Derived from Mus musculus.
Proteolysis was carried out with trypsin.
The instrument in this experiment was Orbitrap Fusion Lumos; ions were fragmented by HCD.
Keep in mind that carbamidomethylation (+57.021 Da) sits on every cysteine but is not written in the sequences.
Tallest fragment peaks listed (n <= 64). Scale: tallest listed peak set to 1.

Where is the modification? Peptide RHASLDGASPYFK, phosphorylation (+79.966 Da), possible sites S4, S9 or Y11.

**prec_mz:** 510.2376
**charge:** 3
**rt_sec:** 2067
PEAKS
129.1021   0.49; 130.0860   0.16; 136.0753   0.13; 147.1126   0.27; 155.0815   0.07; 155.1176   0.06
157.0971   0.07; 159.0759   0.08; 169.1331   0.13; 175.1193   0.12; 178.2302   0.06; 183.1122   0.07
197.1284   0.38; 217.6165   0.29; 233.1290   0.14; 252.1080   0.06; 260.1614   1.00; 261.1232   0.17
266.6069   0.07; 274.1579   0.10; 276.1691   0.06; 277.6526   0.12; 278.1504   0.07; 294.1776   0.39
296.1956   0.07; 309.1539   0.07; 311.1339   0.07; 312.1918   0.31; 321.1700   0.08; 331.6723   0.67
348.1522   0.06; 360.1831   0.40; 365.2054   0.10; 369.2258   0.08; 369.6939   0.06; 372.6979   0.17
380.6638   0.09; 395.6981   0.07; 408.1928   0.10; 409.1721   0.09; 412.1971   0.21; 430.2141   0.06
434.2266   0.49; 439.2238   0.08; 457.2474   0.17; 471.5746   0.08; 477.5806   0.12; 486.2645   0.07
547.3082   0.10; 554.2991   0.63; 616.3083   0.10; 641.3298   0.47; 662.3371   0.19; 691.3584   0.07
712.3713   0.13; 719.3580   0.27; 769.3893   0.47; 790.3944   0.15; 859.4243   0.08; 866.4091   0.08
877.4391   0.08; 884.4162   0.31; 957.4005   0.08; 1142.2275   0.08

RHAS[+79.9663]LDGASPYFK, with S4 as the site. The fragment evidence, y5+ at 641.3298, y7+ at 769.3893 and y8+ at 884.4162, agrees with S4 but not with S9. The site that agrees with y4+ at 554.2991, y5+ at 641.3298 and y7+ at 769.3893 is S4 and not Y11.

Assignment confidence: 0.99
What each peak is:
147.1126: y1+
294.1776: y2+
457.2474: y3+
554.2991: y4+
277.6526: y4++
641.3298: y5+
321.1700: y5++
712.3713: y6+
769.3893: y7+
884.4162: y8+
365.2054: b3+
266.6069: b4++
380.6638: b6++
409.1721: b7++
129.1021: y1-H2O+
130.0860: y1-NH3+
276.1691: y2-H2O+
866.4091: y8-H2O+
434.2266: b4-H3PO4+
217.6165: b4-H3PO4++
547.3082: b5-H3PO4+
274.1579: b5-H3PO4++
662.3371: b6-H3PO4+
331.6723: b6-H3PO4++
719.3580: b7-H3PO4+
360.1831: b7-H3PO4++
790.3944: b8-H3PO4+
395.6981: b8-H3PO4++
877.4391: b9-H3PO4+
957.4005: b9-H2O+
439.2238: b9-H3PO4++
477.5806: parent-H3PO4+++
159.0759: int AS
233.1290: int PY-CO
261.1232: int PY
408.1928: int PYF
136.0753: immonium Y